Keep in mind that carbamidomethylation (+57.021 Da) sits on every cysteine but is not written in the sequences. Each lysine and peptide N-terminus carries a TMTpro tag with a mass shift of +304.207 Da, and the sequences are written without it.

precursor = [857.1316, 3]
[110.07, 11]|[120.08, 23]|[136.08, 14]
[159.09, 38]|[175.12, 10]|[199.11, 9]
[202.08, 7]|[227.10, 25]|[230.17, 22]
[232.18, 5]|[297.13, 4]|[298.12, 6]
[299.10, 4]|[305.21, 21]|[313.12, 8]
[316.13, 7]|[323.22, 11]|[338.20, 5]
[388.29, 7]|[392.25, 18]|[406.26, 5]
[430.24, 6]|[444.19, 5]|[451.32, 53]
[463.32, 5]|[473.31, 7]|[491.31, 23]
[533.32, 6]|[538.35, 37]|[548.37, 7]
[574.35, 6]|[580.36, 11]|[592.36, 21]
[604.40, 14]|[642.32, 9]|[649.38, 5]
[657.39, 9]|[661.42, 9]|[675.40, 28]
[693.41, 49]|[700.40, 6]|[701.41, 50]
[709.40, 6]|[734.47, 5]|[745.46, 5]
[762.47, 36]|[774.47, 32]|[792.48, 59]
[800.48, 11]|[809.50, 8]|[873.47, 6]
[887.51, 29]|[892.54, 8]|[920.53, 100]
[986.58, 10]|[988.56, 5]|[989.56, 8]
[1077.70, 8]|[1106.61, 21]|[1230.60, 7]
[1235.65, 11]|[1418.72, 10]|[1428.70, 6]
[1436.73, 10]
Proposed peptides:
1. SVTTVQWENSFVSVYSK	near certain
PTMs: only the fixed ones | Chemical formula: C105[13C]14H183N23[15N]4O35 | Error: +0.3 ppm | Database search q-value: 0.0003 | Protein: Pre-mRNA-processing-splicing factor 8 (Prpf8, Q99PV0) | Residues: 1164-1180 | Taxon: Mus musculus | Order not shown by the fragments: N9-S10
Peak annotations: 120.08 (Imm-F), 136.08 (Imm-Y), 159.09 (Imm-W), 202.08 (internal-NS), 298.12 (internal-WE-H2O), 305.21 (intact tag), 316.13 (internal-WE), 392.25 (b1), 444.19 (internal-QWE), 451.32 (y1), 463.32 (a2), 473.31 (b2-H2O), 491.31 (b2), 538.35 (y2), 574.35 (b3-H2O), 592.36 (b3), 675.40 (b4-H2O), 693.41 (b4), 701.41 (y3), 774.47 (b5-H2O), 792.48 (b5), 800.48 (y4), 887.51 (y5), 892.54 (a6), 920.53 (b6), 986.58 (y6), 1106.61 (b7), 1235.65 (b8), 1418.72 (b10-H2O), 1436.73 (b10)
Apparently also in the isolation window: SVIGTPEFMAPEMYEEK, charge 3, m/z 856.11; its peaks: 580.36 (y2), 604.40 (b3), 661.42 (b4), 709.40 (y3), 762.47 (b5), 988.56 (b7)

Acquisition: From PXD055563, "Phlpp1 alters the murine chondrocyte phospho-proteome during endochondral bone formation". Taxonomy: Mus musculus. Sample details: material: chondrocytes; extract: total protein (unenriched); fraction: 01. Cleavage enzyme: trypsin. Mass spectrometer used: Orbitrap Fusion Lumos.